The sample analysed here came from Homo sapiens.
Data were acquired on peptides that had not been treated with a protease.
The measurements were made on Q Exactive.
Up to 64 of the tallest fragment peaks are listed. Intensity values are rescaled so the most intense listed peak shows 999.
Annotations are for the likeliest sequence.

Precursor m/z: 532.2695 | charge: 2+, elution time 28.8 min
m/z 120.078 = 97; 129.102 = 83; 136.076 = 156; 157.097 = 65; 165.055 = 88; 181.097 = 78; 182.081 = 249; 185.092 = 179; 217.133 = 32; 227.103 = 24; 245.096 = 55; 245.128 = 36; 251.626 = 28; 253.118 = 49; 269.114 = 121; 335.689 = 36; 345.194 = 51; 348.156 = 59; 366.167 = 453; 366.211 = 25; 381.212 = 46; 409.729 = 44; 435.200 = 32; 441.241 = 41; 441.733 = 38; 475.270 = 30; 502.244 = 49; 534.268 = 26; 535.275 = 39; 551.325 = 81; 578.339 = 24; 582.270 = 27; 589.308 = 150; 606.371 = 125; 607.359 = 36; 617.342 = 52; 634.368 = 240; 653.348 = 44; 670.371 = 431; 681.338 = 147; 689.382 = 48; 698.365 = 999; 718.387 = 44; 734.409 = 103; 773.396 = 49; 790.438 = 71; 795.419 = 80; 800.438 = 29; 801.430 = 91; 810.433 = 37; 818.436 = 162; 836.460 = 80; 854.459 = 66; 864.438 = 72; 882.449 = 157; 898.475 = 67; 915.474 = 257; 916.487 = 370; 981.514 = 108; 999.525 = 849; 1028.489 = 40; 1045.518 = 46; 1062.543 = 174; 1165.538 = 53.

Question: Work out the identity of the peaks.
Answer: 136.076 [imm(Y)], 157.097 [internal-PS-CO], 181.097 [b2-CH4SO], 182.081 [y1], 185.092 [internal-PS], 245.096 [b2], 251.626 [b4++], 269.114 [y2], 348.156 [y3-H2O], 366.167 [y3], 381.212 [internal-PVPS], 441.733 [b8++], 502.244 [b4], 582.270 [b5-NH3], 634.368 [b6-CH4SO], 670.371 [a6], 681.338 [b6-NH3], 698.365 [b6], 718.387 [y6], 795.419 [b7], 801.430 [y7-H2O], 854.459 [a8], 864.438 [b8-H2O], 882.449 [b8], 898.475 [y8-H2O], 916.487 [y8]

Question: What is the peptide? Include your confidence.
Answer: M(ox)PTRPVPSY
Estimated probability: 99%